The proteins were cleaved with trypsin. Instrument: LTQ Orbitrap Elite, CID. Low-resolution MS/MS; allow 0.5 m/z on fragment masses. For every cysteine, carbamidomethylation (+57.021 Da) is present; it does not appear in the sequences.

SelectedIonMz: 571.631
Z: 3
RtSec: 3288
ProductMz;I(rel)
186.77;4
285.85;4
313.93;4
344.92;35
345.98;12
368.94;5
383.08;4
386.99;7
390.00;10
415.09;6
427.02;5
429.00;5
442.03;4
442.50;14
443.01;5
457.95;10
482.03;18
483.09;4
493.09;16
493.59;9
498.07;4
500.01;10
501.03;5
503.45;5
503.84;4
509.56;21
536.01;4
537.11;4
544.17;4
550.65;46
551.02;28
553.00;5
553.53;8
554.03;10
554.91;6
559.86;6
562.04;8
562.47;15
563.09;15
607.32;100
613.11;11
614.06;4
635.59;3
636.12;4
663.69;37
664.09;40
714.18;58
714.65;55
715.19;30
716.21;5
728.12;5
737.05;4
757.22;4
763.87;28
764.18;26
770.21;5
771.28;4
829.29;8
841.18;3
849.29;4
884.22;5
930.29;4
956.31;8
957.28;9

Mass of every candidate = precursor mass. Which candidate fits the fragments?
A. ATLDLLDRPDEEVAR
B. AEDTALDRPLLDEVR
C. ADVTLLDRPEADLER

ADVTLLDRPEADLER (C). Series b and y, matched ions: 7 for A, 5 for B and 17 for C.

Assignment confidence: confident, 99%
Fragment assignments: y_7 829.29 | y_8^2+ +R 493.09 | y_9^2+ +D 550.65 | y_10^2+ +L 607.32 | y_11^2+ +L 664.09 | y_12^2+ +T 714.18 | y_13^2+ +V 763.87 | b_6 613.11 | b_6 iso1 614.06